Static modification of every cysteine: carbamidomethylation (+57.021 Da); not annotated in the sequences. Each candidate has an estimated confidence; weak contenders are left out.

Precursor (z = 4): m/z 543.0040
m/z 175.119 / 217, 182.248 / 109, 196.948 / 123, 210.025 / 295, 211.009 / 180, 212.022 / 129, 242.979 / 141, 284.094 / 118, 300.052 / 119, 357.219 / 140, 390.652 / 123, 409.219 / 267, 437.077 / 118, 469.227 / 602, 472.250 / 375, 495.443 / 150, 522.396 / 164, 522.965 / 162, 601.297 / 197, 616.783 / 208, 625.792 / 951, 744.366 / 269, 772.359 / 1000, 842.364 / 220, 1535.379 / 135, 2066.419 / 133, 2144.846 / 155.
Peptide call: RSLDENGFPTDARADDYAR - strong, 90%
Elemental formula: C90H137N29O34
Theoretical neutral mass: 2167.9883 Da
Mass error: -0.6 ppm
Matched intensity: 60%
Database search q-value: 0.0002
Neutral mass: 2167.987 Da
Residues whose order the peaks leave open: R1-D4, N6-G7, P9-D11, A12-D16, Y17-A18
Marked peaks:
- 772.359: b7
- 625.792: y11^2
- 469.227: y8^2
- 472.250: b4
- 744.366: a7
- 409.219: y3
- 175.119: y1
- 616.783: b11^2
- 601.297: b5

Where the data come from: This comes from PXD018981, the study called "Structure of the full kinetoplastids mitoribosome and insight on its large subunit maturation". Organisms in this study: Leishmania tarentolae and Trypanosoma cruzi cruzi. Enzyme used for proteolysis: trypsin. The mass spectrometer was Q Exactive.